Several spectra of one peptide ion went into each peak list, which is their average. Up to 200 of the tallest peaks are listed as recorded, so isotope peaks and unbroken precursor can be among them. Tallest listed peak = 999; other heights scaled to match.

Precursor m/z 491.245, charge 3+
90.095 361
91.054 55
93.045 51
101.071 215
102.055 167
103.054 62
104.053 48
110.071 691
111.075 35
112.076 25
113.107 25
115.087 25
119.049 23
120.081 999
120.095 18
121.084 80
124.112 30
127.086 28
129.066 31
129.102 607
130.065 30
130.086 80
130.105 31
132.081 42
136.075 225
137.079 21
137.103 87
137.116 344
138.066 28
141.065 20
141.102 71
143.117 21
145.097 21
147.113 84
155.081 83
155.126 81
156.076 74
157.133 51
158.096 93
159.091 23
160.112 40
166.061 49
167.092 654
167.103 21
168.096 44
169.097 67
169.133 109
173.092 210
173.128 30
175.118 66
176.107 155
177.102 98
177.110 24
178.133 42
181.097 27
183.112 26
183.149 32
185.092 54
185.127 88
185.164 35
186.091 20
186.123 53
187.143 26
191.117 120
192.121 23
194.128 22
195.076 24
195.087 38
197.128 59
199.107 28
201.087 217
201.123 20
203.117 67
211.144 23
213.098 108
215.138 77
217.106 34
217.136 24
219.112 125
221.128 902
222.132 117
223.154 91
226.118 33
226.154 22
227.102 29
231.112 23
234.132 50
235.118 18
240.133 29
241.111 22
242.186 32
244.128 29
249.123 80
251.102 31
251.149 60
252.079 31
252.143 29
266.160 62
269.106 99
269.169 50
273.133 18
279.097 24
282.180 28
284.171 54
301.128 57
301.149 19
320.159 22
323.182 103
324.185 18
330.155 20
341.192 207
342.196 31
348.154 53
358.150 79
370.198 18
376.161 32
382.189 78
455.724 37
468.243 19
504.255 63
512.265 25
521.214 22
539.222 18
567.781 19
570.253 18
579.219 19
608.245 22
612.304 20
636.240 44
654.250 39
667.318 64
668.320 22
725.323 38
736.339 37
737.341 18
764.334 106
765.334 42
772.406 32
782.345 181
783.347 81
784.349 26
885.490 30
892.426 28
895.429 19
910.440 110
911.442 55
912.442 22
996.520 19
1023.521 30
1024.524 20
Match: TFAEIKDYYHKG (confident, 99%)
Modified residues: none
Calculated monoisotopic mass: 1470.7143 Da
Explained intensity: 40%
Protein: Metal-binding protein ZinT (zinT, P76344)
Residues: 89-100
Species: Escherichia coli
Residues whose order the peaks leave open: T1-F2, H10-G12
What each peak is: 102.055 -> E immonium, 110.071 -> H immonium, 111.075 -> H immonium iso1, 120.081 -> F immonium, 121.084 -> F immonium iso1, 136.075 -> Y immonium, 137.079 -> Y immonium iso1, 186.123 -> y2-H2O, 221.128 -> a2, 222.132 -> a2 iso1, 231.112 -> b2-H2O, 249.123 -> b2, 320.159 -> b3, 323.182 -> y3-H2O, 324.185 -> y3-H2O iso1, 341.192 -> y3, 342.196 -> y3 iso1, 348.154 -> internal-FAE, 455.724 -> y7^2, 504.255 -> y4, 512.265 -> y8^2, 567.781 -> y9-H2O^2, 570.253 -> internal-KDYY, 579.219 -> internal-DYYH, 612.304 -> y10^2, 667.318 -> y5, 668.320 -> y5 iso1, 764.334 -> y6-H2O, 765.334 -> y6-H2O iso1, 782.345 -> y6, 783.347 -> y6 iso1, 784.349 -> y6 iso2, 892.426 -> y7-H2O, 910.440 -> y7, 911.442 -> y7 iso1, 912.442 -> y7 iso2, 1023.521 -> y8, 1024.524 -> y8 iso1

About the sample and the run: The sample is from Escherichia coli. The spectra were recorded with HCD fragmentation.